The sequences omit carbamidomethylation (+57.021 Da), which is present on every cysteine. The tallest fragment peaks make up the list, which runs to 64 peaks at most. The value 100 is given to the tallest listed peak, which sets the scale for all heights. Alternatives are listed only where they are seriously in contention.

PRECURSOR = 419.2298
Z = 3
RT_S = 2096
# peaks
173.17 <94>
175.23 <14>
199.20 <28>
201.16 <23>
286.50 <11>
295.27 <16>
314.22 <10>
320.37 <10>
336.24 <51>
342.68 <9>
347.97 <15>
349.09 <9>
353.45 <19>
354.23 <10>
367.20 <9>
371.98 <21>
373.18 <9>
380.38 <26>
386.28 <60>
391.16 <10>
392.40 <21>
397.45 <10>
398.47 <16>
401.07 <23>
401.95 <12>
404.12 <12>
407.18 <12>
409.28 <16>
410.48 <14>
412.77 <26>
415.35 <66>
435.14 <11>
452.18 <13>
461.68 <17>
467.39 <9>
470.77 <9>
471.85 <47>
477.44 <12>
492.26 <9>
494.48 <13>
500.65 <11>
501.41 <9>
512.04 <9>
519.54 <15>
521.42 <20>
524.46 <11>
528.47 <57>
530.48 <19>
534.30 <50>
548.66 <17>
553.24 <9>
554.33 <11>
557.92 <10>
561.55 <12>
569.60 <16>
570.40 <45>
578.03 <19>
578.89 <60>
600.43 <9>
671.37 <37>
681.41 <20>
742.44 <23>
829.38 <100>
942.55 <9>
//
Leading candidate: TVLISAHGNSTR
Match confidence: secure, 99%
Alternatives: none found
Mods: none | Calculated monoisotopic mass: 1254.6680 Da | Precursor error: -0.4 ppm | Cleavages seen: 8 of 11 | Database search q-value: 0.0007 | Protein match: Phosphoglycerate mutase (BPGM, A0A6J0V8V7) | Protein positions: 207-218 | Organism: Pogona vitticeps | Observed mass: 1254.668 Da
Peak labels: 175.23 (y1); 534.30 (y5); 671.37 (y6); 336.24 (y6++); 742.44 (y7); 371.98 (y7++); 829.38 (y8); 415.35 (y8++); 942.55 (y9); 471.85 (y9++); 528.47 (y10++); 578.03 (y11++); 201.16 (b2); 314.22 (b3); 409.28 (b4-H2O); 173.17 (a2)

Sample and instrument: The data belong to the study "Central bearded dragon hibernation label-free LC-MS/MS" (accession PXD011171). Sample source (organism): Pogona vitticeps. Tissue homogenized in RIPA buffer with protease inhibitors, trypsin digestion, nanoLC C18 60 min gradient, Orbitrap Fusion Lumos positive DDA, HCD with ion-trap MS2, label-free quantification, Mascot search. Protease for the digest: trypsin. For these measurements the instrument was Orbitrap Fusion Lumos. Fragment m/z values are accurate only to about 0.5.